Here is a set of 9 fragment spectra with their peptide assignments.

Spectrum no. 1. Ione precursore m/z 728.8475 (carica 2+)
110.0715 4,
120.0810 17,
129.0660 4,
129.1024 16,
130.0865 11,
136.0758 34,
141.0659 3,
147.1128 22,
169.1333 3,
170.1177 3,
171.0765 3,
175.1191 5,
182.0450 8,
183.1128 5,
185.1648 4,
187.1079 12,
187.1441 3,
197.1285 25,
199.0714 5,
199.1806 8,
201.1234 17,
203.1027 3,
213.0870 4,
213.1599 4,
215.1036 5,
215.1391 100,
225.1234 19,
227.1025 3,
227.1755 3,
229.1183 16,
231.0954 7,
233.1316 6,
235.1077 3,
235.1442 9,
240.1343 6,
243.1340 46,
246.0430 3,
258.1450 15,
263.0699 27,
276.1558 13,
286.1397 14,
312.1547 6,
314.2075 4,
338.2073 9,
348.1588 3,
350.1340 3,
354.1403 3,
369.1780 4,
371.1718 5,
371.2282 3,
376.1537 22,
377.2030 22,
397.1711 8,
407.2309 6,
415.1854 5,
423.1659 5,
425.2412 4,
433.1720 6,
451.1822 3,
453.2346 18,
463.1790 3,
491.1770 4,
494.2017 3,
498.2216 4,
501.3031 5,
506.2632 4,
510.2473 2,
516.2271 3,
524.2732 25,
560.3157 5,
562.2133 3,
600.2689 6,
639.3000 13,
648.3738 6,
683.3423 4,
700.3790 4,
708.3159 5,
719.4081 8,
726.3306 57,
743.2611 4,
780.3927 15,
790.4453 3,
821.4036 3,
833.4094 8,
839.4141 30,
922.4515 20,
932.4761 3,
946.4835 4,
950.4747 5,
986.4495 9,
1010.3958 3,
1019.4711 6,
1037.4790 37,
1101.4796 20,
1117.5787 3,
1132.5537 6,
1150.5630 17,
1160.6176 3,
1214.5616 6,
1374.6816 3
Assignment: ELLDM(+15.99)ISDFTEK
Estimated confidence: very strong, 99%
Formula: C63H101N13O24S; Mass error: +0.1 ppm; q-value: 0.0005
Peak identities:
y1: 147.11
y2: 276.16
y3: 377.20
y4: 524.27
y5: 639.30
y6: 726.33
y7: 839.41
y8: 986.45
y9: 1101.48
y10: 1214.56
b2: 243.13
y1-H2O: 129.10
y1-NH3: 130.09
y2-H2O: 258.15
y4-H2O: 506.26
y6-H2O: 708.32
y7-H2O: 821.40
y8-CH4SO: 922.45
y9-CH4SO: 1037.48
y10-CH4SO: 1150.56
b2-H2O: 225.12
b3-H2O: 338.21
b4-H2O: 453.23
b5-H2O: 600.27
a2: 215.14
int. IS-H2O: 183.11
int. LL-CO: 199.18
int. IS: 201.12
int. TE-CO: 203.10
int. TE-H2O: 213.09
int. LL: 227.18
int. LD: 229.12
int. TE: 231.10
int. DM(+15.99): 263.07
int. M(+15.99)IS: 348.16
int. SDF: 350.13
int. LDM(+15.99): 376.15
int. SDFT: 451.18
immonium F: 120.08

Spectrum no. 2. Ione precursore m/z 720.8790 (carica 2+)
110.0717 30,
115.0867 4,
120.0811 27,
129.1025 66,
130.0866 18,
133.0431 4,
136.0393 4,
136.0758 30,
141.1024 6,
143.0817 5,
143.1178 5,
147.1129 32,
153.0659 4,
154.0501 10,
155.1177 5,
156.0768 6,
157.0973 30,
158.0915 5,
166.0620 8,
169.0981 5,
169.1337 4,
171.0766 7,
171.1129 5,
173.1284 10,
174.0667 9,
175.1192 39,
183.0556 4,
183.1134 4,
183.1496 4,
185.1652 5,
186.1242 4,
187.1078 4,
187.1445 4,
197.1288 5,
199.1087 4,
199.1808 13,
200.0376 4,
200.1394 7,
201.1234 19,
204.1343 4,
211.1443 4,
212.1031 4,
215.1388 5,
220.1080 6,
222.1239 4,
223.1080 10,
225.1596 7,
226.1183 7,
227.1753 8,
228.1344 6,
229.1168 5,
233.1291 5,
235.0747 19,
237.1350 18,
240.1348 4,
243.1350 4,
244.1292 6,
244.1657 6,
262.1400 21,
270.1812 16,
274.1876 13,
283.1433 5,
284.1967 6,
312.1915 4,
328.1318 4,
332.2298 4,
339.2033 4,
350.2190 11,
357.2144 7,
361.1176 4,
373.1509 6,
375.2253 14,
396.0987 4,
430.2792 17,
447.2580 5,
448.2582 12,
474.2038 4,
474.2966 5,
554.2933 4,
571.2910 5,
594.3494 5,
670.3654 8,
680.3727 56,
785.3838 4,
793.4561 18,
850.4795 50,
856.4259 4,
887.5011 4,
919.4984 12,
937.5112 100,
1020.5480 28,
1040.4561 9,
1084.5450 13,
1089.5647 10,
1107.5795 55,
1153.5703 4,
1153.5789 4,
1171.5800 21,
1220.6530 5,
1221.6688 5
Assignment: GVLSM(+15.99)SGLSYGVVR
Estimated confidence: very strong, 99%
Formula: C62H105N17O20S; Mass error: -0.6 ppm; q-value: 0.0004
Peak identities:
y1: 175.12
y2: 274.19
y4: 430.28
y6: 680.37
y7: 793.46
y8: 850.48
y9: 937.51
y10: 1084.55
y11: 1171.58
b2: 157.10
b3: 270.18
b4: 357.21
y1-NH3: 158.09
y9-H2O: 919.50
y10-CH4SO: 1020.55
y11-CH4SO: 1107.58
y11-H2O: 1153.57
b4-H2O: 339.20
a2: 129.10
int. GL-CO: 143.12
int. GL: 171.11
int. LS-CO: 173.13
int. LS-H2O: 183.11
int. LS: 201.12
int. SM(+15.99): 235.07
immonium Y: 136.08

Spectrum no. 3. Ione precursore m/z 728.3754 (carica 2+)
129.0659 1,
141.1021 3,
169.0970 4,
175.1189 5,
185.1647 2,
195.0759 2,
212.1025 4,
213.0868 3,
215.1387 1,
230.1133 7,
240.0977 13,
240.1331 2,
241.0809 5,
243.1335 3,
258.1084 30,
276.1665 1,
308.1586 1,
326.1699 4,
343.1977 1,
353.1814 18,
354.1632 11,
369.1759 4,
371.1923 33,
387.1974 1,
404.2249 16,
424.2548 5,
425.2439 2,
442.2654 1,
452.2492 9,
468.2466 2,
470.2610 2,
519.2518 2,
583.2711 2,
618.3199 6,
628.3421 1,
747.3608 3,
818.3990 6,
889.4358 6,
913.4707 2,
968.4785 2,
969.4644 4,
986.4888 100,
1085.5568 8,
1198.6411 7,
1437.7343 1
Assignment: QELVPAAEVDQTR
Estimated confidence: very strong, 99%
Formula: C61H102N18O23; Mass error: -0.2 ppm; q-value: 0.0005
Peak identities:
y1: 175.12
y2: 276.17
y3: 404.22
y4: 519.25
y5: 618.32
y6: 747.36
y7: 818.40
y8: 889.44
y9: 986.49
y10: 1085.56
y11: 1198.64
b2: 258.11
b3: 371.19
b4: 470.26
y3-NH3: 387.20
y9-H2O: 968.48
y9-NH3: 969.46
b2-H2O: 240.10
b2-NH3: 241.08
b3-H2O: 353.18
b3-NH3: 354.16
b4-H2O: 452.25
a2: 230.11
a3: 343.20
a4: 442.27
int. PA-CO: 141.10
int. PA: 169.10
int. EL-CO: 215.14
int. PAA: 240.13
int. EL: 243.13
int. PAAE: 369.18
int. PAAEV: 468.25
int. PAAEVD: 583.27

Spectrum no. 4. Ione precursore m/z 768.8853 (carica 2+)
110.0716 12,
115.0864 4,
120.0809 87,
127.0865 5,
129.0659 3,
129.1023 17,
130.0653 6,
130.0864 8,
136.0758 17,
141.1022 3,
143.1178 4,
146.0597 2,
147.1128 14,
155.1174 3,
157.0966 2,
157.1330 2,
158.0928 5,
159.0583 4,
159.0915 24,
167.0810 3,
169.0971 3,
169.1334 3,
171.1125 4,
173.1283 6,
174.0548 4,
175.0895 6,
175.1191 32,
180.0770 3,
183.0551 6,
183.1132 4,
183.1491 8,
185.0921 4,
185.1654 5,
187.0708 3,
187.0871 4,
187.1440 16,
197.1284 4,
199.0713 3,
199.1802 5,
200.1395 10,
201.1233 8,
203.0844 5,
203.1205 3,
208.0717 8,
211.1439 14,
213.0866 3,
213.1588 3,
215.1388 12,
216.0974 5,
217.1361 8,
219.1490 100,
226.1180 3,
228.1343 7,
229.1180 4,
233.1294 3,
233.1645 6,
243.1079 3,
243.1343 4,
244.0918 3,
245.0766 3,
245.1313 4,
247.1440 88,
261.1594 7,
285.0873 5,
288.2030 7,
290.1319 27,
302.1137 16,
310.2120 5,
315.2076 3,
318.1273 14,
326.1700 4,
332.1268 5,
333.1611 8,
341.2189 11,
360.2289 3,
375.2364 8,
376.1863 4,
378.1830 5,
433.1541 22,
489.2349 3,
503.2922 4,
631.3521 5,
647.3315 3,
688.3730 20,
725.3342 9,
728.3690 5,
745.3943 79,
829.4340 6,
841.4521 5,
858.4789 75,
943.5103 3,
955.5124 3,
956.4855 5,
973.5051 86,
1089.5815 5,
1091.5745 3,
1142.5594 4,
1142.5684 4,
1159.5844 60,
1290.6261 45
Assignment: FVMWDLGGQQSLR
Estimated confidence: very strong, 99%
Formula: C69H105N19O19S; Mass error: +0.4 ppm; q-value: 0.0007
Peak identities:
y1: 175.12
y2: 288.20
y3: 375.24
y4: 503.29
y5: 631.35
y6: 688.37
y7: 745.39
y8: 858.48
y9: 973.51
y10: 1159.58
y11: 1290.63
b2: 247.14
b3: 378.18
y1-NH3: 158.09
y7-NH3: 728.37
y8-NH3: 841.45
y9-NH3: 956.49
y10-NH3: 1142.56
a2: 219.15
int. LG-CO: 143.12
int. LG: 171.11
int. SL-CO: 173.13
int. SL-H2O: 183.11
int. SL: 201.12
int. QS: 216.10
int. LGG: 228.13
int. DL: 229.12
int. GGQ: 243.11
int. MW-CO: 290.13
int. WD: 302.11
int. MW: 318.13
int. MWD: 433.15
immonium F: 120.08
immonium W: 159.09

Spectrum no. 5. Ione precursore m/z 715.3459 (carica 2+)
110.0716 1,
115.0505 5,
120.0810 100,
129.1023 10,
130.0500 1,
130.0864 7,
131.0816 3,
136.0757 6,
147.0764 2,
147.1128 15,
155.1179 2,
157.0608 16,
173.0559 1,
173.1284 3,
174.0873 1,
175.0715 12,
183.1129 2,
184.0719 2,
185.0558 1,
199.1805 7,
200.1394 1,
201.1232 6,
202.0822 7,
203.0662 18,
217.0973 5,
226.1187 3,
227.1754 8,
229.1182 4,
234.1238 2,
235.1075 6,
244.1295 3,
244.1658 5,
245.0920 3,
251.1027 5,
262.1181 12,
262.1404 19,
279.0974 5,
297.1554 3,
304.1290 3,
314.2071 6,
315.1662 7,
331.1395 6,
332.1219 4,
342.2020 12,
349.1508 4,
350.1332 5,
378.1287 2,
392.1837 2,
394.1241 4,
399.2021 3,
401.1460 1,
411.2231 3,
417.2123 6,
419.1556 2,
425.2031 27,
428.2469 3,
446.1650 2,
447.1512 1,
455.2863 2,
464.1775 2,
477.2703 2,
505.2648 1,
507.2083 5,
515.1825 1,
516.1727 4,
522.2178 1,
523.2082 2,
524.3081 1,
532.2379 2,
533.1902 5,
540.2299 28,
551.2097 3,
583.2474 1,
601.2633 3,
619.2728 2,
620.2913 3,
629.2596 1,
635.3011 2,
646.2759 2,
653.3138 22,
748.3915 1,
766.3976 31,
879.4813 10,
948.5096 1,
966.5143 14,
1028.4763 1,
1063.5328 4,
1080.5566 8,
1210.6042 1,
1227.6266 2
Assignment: SDFNSILLDYDK
Estimated confidence: very strong, 99%
Formula: C64H96N14O23; Mass error: -0.0 ppm; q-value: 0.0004
Peak identities:
y1: 147.11
y2: 262.14
y3: 425.20
y4: 540.23
y5: 653.31
y6: 766.40
y7: 879.48
y8: 966.51
y9: 1080.56
y10: 1227.63
b2: 203.07
b3: 350.13
b4: 464.18
b5: 551.21
y1-H2O: 129.10
y1-NH3: 130.09
y2-H2O: 244.13
y4-H2O: 522.22
y4-NH3: 523.21
y5-H2O: 635.30
y6-H2O: 748.39
y8-H2O: 948.51
y9-NH3: 1063.53
y10-NH3: 1210.60
b2-H2O: 185.06
b3-H2O: 332.12
b4-H2O: 446.17
b4-NH3: 447.15
a2: 175.07
int. SI-CO: 173.13
int. NS-CO: 174.09
int. SI-H2O: 183.11
int. NS-H2O: 184.07
int. IL-CO: 199.18
int. SI: 201.12
int. NS: 202.08
int. IL: 227.18
int. LD: 229.12
int. FN-CO: 234.12
int. DY-CO: 251.10
int. FN: 262.12
int. DY: 279.10
int. NSI-H2O: 297.16
int. SIL: 314.21
int. NSI: 315.17
int. FNS-H2O: 331.14
int. LLD: 342.20
int. FNS: 349.15
int. LDY: 392.18
int. DYD: 394.12
int. NSIL: 428.25
int. ILLD: 455.29
int. LLDY: 505.26
int. LDYD: 507.21
immonium F: 120.08
immonium Y: 136.08

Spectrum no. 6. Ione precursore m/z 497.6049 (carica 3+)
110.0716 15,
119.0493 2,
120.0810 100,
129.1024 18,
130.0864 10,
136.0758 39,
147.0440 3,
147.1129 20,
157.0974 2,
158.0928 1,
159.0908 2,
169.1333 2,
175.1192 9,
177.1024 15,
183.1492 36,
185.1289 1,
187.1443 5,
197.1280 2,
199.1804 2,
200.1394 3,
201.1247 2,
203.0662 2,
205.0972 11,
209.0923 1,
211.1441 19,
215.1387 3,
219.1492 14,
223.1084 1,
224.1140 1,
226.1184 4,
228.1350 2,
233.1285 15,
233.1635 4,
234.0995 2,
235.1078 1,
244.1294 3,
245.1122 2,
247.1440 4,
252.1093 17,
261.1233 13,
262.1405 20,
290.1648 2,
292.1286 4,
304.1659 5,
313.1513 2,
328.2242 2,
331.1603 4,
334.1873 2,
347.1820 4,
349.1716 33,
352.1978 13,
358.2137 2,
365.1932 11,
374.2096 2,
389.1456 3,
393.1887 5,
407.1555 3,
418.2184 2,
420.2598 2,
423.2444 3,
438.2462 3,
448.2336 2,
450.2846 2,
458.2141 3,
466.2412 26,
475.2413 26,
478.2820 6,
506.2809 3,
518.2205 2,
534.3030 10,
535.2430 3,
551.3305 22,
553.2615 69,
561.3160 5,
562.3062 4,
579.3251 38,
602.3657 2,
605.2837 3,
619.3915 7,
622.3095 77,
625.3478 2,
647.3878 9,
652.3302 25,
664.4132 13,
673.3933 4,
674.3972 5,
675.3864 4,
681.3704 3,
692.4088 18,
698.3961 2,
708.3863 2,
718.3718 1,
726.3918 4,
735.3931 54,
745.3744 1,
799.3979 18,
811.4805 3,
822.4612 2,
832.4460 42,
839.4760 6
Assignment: TIHNLLFVGFSDK
Estimated confidence: very strong, 99%
Formula: C70H107N17O19; Mass error: -0.0 ppm; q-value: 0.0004
Peak identities:
y1: 147.11
y2: 262.14
y3: 349.17
y5: 553.26
y6: 652.33
y7: 799.40
b2: 215.14
b3: 352.20
b4: 466.24
b5: 579.33
b5++: 290.16
b6: 692.41
b7: 839.48
y1-H2O: 129.10
y1-NH3: 130.09
y2-H2O: 244.13
y2-NH3: 245.11
y3-H2O: 331.16
b2-H2O: 197.13
b3-H2O: 334.19
b4-H2O: 448.23
b5-H2O: 561.32
b6-H2O: 674.40
b6-NH3: 675.39
a2: 187.14
a4: 438.25
a5: 551.33
a6: 664.41
a7: 811.48
int. VG: 157.10
int. GF-CO: 177.10
int. NL-CO: 200.14
int. SD: 203.07
int. GF: 205.10
int. FV-CO: 219.15
int. HN-CO: 224.11
int. NL: 228.14
int. FS: 235.11
int. FV: 247.14
int. HN: 252.11
int. GFS: 292.13
int. FVG: 304.17
int. IHN: 365.19
int. GFSD: 407.16
immonium H: 110.07
immonium F: 120.08

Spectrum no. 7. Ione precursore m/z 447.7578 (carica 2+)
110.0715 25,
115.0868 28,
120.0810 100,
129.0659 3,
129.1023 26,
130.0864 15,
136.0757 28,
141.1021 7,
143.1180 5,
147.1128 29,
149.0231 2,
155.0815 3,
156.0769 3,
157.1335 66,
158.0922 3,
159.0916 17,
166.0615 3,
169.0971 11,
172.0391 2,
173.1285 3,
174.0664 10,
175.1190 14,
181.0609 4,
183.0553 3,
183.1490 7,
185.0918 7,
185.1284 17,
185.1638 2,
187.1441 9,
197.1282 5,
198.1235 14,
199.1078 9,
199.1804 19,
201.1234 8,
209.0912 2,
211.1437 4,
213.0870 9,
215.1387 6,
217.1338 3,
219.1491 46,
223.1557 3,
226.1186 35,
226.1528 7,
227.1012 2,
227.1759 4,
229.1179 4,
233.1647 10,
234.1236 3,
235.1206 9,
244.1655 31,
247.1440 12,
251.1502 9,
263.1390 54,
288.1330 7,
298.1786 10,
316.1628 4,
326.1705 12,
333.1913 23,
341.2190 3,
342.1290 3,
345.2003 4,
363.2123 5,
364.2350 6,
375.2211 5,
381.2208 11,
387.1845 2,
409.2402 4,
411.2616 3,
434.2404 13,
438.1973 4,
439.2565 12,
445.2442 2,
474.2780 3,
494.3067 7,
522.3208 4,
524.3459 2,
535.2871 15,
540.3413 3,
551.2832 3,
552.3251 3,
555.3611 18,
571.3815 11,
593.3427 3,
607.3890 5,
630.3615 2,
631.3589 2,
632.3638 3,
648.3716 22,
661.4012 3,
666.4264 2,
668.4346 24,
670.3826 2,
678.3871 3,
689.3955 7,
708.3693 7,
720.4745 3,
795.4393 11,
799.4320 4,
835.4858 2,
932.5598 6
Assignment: VFLTTWK
Estimated confidence: very strong, 99%
Formula: C45H67N9O10; Mass error: -0.0 ppm; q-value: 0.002
Peak identities:
y1: 147.11
y2: 333.19
y3: 434.24
y4: 535.29
y5: 648.37
y6: 795.44
b2: 247.14
y1-H2O: 129.10
y1-NH3: 130.09
y2-NH3: 316.16
y5-H2O: 630.36
a2: 219.15
immonium F: 120.08
immonium W: 159.09

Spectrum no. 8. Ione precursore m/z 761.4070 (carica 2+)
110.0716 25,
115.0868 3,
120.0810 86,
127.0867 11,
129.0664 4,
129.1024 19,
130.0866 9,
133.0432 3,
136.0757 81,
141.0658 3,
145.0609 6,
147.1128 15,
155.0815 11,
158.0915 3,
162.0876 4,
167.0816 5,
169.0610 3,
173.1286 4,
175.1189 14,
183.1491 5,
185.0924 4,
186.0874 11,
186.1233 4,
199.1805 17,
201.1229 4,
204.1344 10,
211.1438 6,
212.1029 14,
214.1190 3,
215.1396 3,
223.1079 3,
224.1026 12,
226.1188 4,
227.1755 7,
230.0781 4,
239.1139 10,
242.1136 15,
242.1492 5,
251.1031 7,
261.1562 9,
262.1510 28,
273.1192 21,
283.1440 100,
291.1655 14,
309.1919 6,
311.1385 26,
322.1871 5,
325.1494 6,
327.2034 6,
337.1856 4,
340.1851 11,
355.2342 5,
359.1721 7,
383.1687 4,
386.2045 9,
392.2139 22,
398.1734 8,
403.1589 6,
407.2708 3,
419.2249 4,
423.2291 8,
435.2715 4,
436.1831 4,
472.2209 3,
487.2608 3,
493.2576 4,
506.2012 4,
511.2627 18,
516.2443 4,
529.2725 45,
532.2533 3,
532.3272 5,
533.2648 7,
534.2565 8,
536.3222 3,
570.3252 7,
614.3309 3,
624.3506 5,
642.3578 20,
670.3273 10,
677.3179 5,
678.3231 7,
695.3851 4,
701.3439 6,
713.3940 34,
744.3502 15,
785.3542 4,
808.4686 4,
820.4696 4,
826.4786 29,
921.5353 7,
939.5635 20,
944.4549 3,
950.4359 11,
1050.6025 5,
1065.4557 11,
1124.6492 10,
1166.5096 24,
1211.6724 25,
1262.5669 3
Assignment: FYSGQLLAIHTSGK
Estimated confidence: very strong, 99%
Formula: C70H108N18O20; Mass error: +0.5 ppm; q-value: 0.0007
Peak identities:
y1: 147.11
y2: 204.13
y3: 291.17
y4: 392.21
y5: 529.27
y6: 642.36
y7: 713.39
y8: 826.48
y9: 939.56
y11: 1124.65
y12: 1211.67
b2: 311.14
b3: 398.17
y1-H2O: 129.10
y1-NH3: 130.09
y2-H2O: 186.12
y5-H2O: 511.26
y6-H2O: 624.35
y7-H2O: 695.39
y8-H2O: 808.47
y10-NH3: 1050.60
b6-H2O: 678.32
a2: 283.14
int. SG: 145.06
int. GQ-CO: 158.09
int. GQ: 186.09
int. LL-CO: 199.18
int. YS-CO: 223.11
int. LL: 227.18
int. HT: 239.11
int. QL: 242.15
int. YS: 251.10
int. SGQ: 273.12
int. AIH: 322.19
int. QLL: 355.23
int. HTSG: 383.17
int. SGQL: 386.20
int. LAIH: 435.27
int. YSGQ: 436.18
immonium H: 110.07
immonium F: 120.08
immonium Y: 136.08

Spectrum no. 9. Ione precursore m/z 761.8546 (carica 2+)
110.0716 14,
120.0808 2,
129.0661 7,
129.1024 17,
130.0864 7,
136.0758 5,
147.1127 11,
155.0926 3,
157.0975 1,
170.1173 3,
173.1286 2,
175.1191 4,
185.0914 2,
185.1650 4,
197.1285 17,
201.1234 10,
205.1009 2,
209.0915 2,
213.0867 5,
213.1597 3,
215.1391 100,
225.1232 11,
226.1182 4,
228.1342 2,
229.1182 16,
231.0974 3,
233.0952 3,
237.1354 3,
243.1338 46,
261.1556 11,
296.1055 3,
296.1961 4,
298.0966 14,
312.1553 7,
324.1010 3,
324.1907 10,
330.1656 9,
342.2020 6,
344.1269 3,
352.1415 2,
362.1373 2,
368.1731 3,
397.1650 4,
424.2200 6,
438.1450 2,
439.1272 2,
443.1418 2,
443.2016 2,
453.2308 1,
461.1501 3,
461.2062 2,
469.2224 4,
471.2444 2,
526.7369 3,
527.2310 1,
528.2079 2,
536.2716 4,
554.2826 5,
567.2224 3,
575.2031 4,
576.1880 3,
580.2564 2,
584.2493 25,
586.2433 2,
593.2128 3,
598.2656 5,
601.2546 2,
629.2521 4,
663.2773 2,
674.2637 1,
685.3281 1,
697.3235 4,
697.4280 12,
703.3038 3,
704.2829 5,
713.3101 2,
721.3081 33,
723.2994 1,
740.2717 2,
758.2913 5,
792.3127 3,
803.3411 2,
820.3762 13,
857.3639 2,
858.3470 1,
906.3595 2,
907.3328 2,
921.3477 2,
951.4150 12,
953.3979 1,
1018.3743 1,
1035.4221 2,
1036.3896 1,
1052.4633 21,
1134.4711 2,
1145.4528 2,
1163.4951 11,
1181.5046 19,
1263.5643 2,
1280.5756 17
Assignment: EIVETMVHC(+57.02)YNK
Estimated confidence: very strong, 99%
Formula: C65H103N17O21S2; Mass error: -0.6 ppm; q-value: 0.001
Peak identities:
y1: 147.11
y2: 261.16
y3: 424.22
y4: 584.25
y5: 721.31
y6: 820.38
y7: 951.42
y8: 1052.46
y8++: 526.74
y9: 1181.50
y10: 1280.58
b2: 243.13
b3: 342.20
b4: 471.24
y1-H2O: 129.10
y1-NH3: 130.09
y4-NH3: 567.22
y5-NH3: 704.28
y9-H2O: 1163.50
b2-H2O: 225.12
b3-H2O: 324.19
b4-H2O: 453.23
b5-H2O: 554.28
b6-H2O: 685.33
a2: 215.14
int. IV-CO: 185.17
int. VE-CO: 201.12
int. TM-CO: 205.10
int. ET-H2O: 213.09
int. IV: 213.16
int. VE: 229.12
int. ET: 231.10
int. TM: 233.10
int. VH: 237.14
int. C(+57.02)Y-CO: 296.11
int. HC(+57.02): 298.10
int. VET-H2O: 312.16
int. C(+57.02)Y: 324.10
int. VET: 330.17
int. ETM-H2O: 344.13
int. ETM: 362.14
int. MVH: 368.17
int. VHC(+57.02): 397.17
int. C(+57.02)YN: 438.15
int. VETM: 461.21
int. TMVH: 469.22
int. MVHC(+57.02): 528.21
int. HC(+57.02)YN: 575.20
immonium H: 110.07
immonium Y: 136.08

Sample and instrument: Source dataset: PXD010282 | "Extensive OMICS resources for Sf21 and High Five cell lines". The study covers Spodoptera frugiperda and Trichoplusia ni. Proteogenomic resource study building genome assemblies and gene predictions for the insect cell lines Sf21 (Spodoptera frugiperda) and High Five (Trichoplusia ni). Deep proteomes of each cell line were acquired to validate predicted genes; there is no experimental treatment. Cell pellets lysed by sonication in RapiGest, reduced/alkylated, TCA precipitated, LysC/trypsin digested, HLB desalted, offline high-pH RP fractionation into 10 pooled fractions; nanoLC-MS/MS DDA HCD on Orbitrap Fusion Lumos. Digested with trypsin. Note that fragments of known charge are reported as if singly charged.